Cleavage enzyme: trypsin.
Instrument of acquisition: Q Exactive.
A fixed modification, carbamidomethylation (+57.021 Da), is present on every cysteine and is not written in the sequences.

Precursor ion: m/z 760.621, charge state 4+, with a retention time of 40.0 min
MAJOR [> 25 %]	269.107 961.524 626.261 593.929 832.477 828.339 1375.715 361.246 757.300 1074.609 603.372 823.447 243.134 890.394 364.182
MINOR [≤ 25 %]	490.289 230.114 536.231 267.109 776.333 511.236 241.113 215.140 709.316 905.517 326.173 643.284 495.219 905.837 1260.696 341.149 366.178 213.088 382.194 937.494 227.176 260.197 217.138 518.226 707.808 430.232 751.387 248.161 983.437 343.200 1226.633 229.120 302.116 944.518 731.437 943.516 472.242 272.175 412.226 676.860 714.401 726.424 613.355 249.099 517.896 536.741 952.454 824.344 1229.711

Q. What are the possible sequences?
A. HMLEDMAKDVDEHIDWIETQLETIK (prob. 0.99)

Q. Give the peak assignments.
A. y2 at 260.197, y3 at 361.246, y4 at 490.289, y5 at 603.372, y6 at 731.437, y7 at 832.477, y8 at 961.524, y9 at 1074.609, y10 at 1260.696, y11 at 1375.715, b2 at 269.107, b3 at 382.194, b4 at 511.236, b5 at 626.261, b6 at 757.300, b7 at 828.339, b9^2 at 536.231, b11^2 at 643.284, b12^2 at 707.808, b13^2 at 776.333, b13^3 at 517.896, b15^2 at 890.394, b15^3 at 593.929, b16^2 at 983.437, y6-NH3 at 714.401, y8-H2O at 943.516, b3-H2O at 364.182, a2 at 241.113, internal-TI at 215.140, internal-ID at 229.120, internal-TQ at 230.114, internal-LE at 243.134, internal-EH-H2O at 249.099, internal-EH at 267.109, internal-DW at 302.116, internal-KDV at 343.200, internal-HID at 366.178, internal-IETQ at 472.242, internal-DEHI at 495.219, b13^3+i at 518.226, y8-H2O+i at 944.518

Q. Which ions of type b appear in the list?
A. b2, b3, b4, b5, b6, b7, b9, b11, b12, b13, b15 and b16.